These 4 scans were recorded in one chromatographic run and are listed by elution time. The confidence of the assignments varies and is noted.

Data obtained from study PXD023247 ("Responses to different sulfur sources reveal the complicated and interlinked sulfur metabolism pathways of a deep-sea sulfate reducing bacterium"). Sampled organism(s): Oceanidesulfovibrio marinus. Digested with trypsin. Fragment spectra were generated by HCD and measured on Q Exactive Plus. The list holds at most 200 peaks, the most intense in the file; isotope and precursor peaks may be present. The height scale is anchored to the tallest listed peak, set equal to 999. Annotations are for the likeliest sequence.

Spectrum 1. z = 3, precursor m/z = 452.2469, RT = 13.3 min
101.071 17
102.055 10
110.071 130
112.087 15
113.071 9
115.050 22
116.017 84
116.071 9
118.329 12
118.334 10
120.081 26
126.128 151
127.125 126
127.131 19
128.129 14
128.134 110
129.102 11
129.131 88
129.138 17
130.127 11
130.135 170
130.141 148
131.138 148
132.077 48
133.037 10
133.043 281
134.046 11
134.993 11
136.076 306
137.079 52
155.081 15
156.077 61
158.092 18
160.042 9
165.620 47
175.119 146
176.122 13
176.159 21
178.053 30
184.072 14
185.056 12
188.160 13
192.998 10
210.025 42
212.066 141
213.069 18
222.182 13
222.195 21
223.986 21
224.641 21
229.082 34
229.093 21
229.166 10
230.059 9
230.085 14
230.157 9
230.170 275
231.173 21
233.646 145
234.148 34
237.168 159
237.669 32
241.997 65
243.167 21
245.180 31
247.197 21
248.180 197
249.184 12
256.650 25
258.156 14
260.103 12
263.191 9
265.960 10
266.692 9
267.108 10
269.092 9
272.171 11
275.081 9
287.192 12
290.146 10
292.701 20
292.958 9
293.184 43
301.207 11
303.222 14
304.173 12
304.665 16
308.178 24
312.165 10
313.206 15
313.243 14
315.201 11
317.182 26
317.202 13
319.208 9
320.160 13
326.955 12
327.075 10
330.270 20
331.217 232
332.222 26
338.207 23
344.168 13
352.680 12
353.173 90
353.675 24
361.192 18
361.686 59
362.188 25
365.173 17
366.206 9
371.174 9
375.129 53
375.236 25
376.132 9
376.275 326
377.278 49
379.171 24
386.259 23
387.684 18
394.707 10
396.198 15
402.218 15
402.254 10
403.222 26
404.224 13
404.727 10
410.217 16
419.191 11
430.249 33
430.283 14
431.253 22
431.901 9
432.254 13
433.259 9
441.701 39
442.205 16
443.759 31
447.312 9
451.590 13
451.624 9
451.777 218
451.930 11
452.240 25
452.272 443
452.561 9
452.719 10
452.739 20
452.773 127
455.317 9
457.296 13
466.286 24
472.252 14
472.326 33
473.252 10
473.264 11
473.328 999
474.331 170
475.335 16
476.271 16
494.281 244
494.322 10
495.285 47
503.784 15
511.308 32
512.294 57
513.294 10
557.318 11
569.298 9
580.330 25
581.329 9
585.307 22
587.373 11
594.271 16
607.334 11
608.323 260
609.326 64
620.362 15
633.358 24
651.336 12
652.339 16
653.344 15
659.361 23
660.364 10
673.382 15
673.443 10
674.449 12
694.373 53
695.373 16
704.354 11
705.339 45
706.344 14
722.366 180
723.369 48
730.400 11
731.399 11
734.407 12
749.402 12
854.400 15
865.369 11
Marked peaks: 126.128 reporter, 127.125 reporter, 127.131 reporter, 128.129 reporter, 128.134 reporter, 129.131 reporter, 129.138 reporter, 130.135 reporter, 130.141 reporter, 131.138 reporter, 133.043 imm C(cam), 134.046 imm C(cam) M+1, 136.076 imm Y, 137.079 imm Y M+1, 229.093 int NN, 230.170 cleaved tag, 231.173 cleaved tag M+1, 237.168 y2++, 237.669 y2++ M+1, 275.081 int NC[+57.0215], 303.222 a1, 317.182 y3++, 331.217 b1, 332.222 b1 M+1, 376.275 y1, 377.278 y1 M+1, 452.240 p+++, 455.317 y2-H2O, 466.286 a2, 473.328 y2, 474.331 y2 M+1, 475.335 y2 M+2, 476.271 b2-H2O, 494.281 b2, 495.285 b2 M+1, 580.330 a3, 581.329 a3 M+1, 608.323 b3, 609.326 b3 M+1, 633.358 y3, 694.373 a4, 695.373 a4 M+1, 704.354 b4-H2O, 705.339 b4-NH3, 706.344 b4-NH3 M+1, 722.366 b4, 723.369 b4 M+1, 865.369 b5-NH3
Candidate sequences:
1) [+229.1629]-TYNNC[+57.0215]PK[+229.1629] (prob. 98%)
Calculated monoisotopic mass: 1353.7117 Da
Bonds covered: 6 of 6
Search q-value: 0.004
Measured neutral mass: 1353.719 Da
Order not fixed by the main ion series: none

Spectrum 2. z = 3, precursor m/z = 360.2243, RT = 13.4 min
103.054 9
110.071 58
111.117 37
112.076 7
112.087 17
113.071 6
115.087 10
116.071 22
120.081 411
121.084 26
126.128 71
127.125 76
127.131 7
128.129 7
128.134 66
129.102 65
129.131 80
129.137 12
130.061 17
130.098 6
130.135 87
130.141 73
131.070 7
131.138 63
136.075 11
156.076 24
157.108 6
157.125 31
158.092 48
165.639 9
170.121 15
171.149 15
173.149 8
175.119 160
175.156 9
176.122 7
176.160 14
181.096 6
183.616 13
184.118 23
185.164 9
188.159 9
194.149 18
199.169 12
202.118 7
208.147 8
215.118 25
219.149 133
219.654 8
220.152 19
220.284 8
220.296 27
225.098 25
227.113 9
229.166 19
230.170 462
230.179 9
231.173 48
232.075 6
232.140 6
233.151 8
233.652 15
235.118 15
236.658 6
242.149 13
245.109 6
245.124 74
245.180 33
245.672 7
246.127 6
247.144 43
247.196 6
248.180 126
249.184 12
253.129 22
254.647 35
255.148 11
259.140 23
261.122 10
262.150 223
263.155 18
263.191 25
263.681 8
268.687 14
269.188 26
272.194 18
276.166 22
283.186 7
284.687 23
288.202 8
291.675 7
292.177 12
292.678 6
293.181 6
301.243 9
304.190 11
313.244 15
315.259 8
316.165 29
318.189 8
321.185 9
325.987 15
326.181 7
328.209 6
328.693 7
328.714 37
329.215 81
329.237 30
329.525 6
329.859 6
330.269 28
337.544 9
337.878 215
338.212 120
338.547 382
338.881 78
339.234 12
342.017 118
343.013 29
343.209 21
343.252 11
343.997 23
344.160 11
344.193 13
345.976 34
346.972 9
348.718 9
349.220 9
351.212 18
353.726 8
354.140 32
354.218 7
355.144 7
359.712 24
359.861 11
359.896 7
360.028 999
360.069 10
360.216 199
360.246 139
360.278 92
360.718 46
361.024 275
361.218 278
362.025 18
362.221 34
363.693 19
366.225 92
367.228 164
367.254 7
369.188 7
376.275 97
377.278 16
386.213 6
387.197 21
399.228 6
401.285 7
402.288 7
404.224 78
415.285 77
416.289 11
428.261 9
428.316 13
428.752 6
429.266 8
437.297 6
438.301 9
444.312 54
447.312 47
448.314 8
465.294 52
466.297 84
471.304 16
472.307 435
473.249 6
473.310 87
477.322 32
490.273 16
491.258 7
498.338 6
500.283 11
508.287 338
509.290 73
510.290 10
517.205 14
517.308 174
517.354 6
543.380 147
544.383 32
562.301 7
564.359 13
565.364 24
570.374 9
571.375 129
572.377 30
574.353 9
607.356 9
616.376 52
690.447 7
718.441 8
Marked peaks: 112.087 imm R-NH3, 120.081 imm F, 121.084 imm F M+1, 126.128 reporter, 127.125 reporter, 127.131 reporter, 128.129 reporter, 128.134 reporter, 129.131 reporter, 129.137 reporter, 130.135 reporter, 130.141 reporter, 131.138 reporter, 157.108 y1-H2O, 158.092 y1-NH3, 175.119 y1, 176.122 y1 M+1, 208.147 b2++, 230.170 cleaved tag, 231.173 cleaved tag M+1, 236.658 b3++, 245.124 y2-NH3, 246.127 y2-NH3 M+1, 254.647 y4++, 255.148 y4++ M+1, 262.150 y2, 263.155 y2 M+1, 330.269 a1, 343.209 y3-H2O, 344.193 y3-NH3, 351.212 b5-NH3++, 354.218 p-H2O+++, 415.285 b2, 416.289 b2 M+1, 444.312 a3, 472.307 b3, 473.310 b3 M+1, 490.273 y4-H2O, 491.258 y4-NH3, 508.287 y4, 509.290 y4 M+1, 510.290 y4 M+2, 543.380 a4, 544.383 a4 M+1, 571.375 b4, 572.377 b4 M+1, 607.356 y5, 690.447 a5, 718.441 b5
Candidate sequences:
1) K[+229.1629]GGVFVSR (prob. 55%)
Measured neutral mass: 1077.651 Da

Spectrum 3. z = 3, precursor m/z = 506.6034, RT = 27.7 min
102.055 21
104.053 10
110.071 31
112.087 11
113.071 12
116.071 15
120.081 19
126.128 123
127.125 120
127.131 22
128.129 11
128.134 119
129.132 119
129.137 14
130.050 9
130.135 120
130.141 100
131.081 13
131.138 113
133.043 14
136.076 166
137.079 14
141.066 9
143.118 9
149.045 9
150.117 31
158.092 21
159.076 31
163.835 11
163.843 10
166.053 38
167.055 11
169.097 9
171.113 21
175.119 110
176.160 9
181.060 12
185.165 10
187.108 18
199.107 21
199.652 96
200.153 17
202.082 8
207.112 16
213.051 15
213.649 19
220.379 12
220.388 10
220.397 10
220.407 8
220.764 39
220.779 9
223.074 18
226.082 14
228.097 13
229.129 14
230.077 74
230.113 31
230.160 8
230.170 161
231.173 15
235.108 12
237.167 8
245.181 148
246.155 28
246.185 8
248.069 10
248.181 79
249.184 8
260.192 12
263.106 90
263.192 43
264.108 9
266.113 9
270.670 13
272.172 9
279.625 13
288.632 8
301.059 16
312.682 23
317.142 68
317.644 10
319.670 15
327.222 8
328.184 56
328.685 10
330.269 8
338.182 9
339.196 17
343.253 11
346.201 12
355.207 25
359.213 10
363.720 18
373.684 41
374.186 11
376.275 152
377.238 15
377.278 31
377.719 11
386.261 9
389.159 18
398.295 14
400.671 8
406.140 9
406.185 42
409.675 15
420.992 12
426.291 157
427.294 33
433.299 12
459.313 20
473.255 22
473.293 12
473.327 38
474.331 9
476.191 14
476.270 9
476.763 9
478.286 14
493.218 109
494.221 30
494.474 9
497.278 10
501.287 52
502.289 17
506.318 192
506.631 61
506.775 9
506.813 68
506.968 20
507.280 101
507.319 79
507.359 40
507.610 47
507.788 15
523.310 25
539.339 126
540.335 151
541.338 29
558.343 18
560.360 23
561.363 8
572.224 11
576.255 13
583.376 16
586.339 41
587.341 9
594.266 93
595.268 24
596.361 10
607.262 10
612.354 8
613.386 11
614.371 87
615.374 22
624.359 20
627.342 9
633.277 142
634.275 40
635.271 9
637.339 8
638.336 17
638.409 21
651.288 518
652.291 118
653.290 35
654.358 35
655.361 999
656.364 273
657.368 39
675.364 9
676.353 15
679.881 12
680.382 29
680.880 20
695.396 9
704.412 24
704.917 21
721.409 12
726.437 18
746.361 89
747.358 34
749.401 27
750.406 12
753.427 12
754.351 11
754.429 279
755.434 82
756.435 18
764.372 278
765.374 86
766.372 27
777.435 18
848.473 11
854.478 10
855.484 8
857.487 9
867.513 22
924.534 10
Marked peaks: 112.087 imm R-NH3, 126.128 reporter, 127.125 reporter, 127.131 reporter, 128.129 reporter, 128.134 reporter, 129.132 reporter, 129.137 reporter, 130.135 reporter, 130.141 reporter, 131.081 int GT-CO, 131.138 reporter, 133.043 imm C(cam), 141.066 int GT-H2O, 143.118 int LG-CO, 158.092 y1-NH3, 159.076 int GT, 171.113 int LG, 175.119 y1, 202.082 int ND-CO, 229.129 y2-NH3, 230.077 int ND, 230.170 cleaved tag, 231.173 cleaved tag M+1, 246.155 y2, 248.069 int SC[+57.0215], 288.632 y5-H2O++, 317.142 y6-H2O++, 317.644 y6-H2O++ M+1, 327.222 b1, 328.184 int DVL, 373.684 y7-H2O++, 374.186 y7-H2O++ M+1, 389.159 y3-NH3, 398.295 a2, 406.140 int GTSC[+57.0215], 406.185 y3, 426.291 b2, 427.294 b2 M+1, 476.191 y4-NH3, 493.218 y4, 494.221 y4 M+1, 523.310 b3-NH3, 540.335 b3, 541.338 b3 M+1, 576.255 y5-H2O, 594.266 y5, 595.268 y5 M+1, 633.277 y6-H2O, 634.275 y6-H2O M+1, 638.336 b4-NH3, 651.288 y6, 652.291 y6 M+1, 653.290 y6 M+2, 655.361 b4, 656.364 b4 M+1, 657.368 b4 M+2, 726.437 a5, 746.361 y7-H2O, 754.429 b5, 755.434 b5 M+1, 756.435 b5 M+2, 764.372 y7, 765.374 y7 M+1, 766.372 y7 M+2, 867.513 b6, 924.534 b7
Candidate sequences:
1) [+229.1629]-PVNDVLGTSC[+57.0215]AR (prob. 99%)
Calculated monoisotopic mass: 1516.7871 Da
Bonds covered: 11 of 11
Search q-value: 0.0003
Measured neutral mass: 1516.788 Da
Order not fixed by the main ion series: none

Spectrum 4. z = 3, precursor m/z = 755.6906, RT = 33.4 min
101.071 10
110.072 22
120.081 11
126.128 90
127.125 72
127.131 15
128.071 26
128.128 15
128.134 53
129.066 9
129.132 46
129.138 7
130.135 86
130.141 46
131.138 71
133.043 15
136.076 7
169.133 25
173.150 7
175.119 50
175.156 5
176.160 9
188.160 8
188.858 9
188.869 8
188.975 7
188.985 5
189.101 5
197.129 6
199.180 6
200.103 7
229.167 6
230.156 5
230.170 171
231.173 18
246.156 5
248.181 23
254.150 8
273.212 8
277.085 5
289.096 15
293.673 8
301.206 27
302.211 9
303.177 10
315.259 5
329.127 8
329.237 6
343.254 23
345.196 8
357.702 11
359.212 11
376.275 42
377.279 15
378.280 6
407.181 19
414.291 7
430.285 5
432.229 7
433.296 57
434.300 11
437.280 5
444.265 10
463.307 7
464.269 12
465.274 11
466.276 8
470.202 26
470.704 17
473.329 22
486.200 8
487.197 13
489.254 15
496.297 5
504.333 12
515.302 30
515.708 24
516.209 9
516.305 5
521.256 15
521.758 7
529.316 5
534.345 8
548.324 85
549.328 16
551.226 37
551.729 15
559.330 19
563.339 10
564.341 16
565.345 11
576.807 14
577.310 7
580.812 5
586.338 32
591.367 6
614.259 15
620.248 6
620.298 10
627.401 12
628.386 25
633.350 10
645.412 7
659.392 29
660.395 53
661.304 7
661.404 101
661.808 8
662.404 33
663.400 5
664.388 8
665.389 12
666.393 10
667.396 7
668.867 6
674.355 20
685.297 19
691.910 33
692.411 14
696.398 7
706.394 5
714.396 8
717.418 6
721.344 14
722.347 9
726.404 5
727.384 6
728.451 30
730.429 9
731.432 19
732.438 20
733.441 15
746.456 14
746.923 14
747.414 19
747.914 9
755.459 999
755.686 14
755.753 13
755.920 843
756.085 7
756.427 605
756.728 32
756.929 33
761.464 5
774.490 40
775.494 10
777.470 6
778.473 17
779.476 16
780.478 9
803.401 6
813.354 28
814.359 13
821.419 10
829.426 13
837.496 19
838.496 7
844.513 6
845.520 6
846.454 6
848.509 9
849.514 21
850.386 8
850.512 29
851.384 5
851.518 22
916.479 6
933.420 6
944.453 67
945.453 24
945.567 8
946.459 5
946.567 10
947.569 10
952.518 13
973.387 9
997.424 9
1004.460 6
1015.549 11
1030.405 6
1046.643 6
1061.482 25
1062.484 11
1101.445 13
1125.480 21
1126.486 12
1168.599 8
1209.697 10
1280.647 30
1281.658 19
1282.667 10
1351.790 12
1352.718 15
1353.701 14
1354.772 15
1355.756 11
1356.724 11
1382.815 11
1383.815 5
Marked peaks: 101.071 imm Q, 126.128 reporter, 127.125 reporter, 127.131 reporter, 128.128 reporter, 128.134 reporter, 129.132 reporter, 129.138 reporter, 130.135 reporter, 130.141 reporter, 131.138 reporter, 175.119 y1, 230.170 cleaved tag, 231.173 cleaved tag M+1, 303.177 y2, 345.196 b1, 444.265 b2, 489.254 y3, 515.302 b3, 516.305 b3 M+1, 586.338 b4, 620.298 y4, 661.304 y11++, 661.808 y11++ M+1, 714.396 b5, 721.344 y5, 722.347 y5 M+1, 755.686 p+++, 829.426 b6, 850.386 y6, 851.384 y6 M+1, 933.420 y7-CH4SO, 944.453 b7, 945.453 b7 M+1, 946.459 b7 M+2, 997.424 y7, 1004.460 y8-CH4SO, 1061.482 y9-CH4SO, 1062.484 y9-CH4SO M+1, 1125.480 y9, 1126.486 y9 M+1
Candidate sequences:
1) [+229.1629]-DVAAQDDPVGAM[+15.9949]ETMWQR (prob. 90%)
Calculated monoisotopic mass: 2264.0405 Da
Bonds covered: 15 of 17
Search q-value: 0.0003
Measured neutral mass: 2264.050 Da
Order not fixed by the main ion series: P8-V9, G10-A11